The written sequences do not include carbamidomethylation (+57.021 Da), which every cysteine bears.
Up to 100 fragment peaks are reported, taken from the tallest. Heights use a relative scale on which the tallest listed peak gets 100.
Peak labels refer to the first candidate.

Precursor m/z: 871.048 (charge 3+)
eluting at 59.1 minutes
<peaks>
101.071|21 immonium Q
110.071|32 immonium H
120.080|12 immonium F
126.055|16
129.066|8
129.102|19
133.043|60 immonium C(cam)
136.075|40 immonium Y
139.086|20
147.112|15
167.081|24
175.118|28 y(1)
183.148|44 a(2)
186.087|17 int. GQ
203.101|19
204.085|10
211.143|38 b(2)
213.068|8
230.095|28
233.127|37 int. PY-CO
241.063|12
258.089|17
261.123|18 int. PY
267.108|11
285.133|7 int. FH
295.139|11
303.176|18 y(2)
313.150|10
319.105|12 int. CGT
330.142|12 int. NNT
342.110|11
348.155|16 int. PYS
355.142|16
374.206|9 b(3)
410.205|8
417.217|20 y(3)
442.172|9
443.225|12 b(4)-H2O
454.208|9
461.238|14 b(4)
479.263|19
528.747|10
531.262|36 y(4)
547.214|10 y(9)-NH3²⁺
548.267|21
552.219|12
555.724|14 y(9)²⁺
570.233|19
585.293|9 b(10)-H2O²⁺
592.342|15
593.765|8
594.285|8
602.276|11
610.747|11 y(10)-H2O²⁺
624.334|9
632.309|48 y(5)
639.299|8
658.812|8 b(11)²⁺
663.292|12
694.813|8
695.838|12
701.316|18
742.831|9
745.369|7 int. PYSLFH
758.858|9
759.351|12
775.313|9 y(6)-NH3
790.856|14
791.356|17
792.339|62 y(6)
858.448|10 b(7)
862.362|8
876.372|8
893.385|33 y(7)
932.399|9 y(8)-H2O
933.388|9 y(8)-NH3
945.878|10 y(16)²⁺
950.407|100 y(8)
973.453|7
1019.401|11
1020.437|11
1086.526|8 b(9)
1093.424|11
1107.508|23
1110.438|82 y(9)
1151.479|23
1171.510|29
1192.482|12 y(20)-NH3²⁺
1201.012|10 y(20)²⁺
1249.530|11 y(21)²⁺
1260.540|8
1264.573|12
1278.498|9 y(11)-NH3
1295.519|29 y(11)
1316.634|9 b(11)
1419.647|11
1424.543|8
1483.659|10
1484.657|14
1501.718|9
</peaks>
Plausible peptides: {"LPYSLFHNNTEGQCGTCTNNQR": "99%"}
Modified residues: only the fixed ones
Molecular formula: C107H163N35O38S2
Matched intensity: 58%
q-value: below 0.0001
Protein match: Mucin-5B (MUC5B, Q9HC84)
Residues: 5208-5229
Taxon: Homo sapiens
Residues whose order the peaks leave open: L5-F6, T10-E11, G12-Q13
Further peaks fit a co-eluting peptide: VIEHIMEDLDTNADK, charge 2, m/z 871.91; its peaks: y(1) at 147.112 | b(4) at 479.263 | y(5) at 548.267 | b(5) at 592.342 | y(6) at 663.292 | y(9) at 1020.437 | y(10) at 1151.479 | y(11) at 1264.573

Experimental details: Species listed for the study: Mycobacterium tuberculosis and Homo sapiens. Sample conditions: extract: FASP tryptic digest. Enzyme used for proteolysis: trypsin. Spectra were acquired by HCD fragmentation; the instrument was Q Exactive.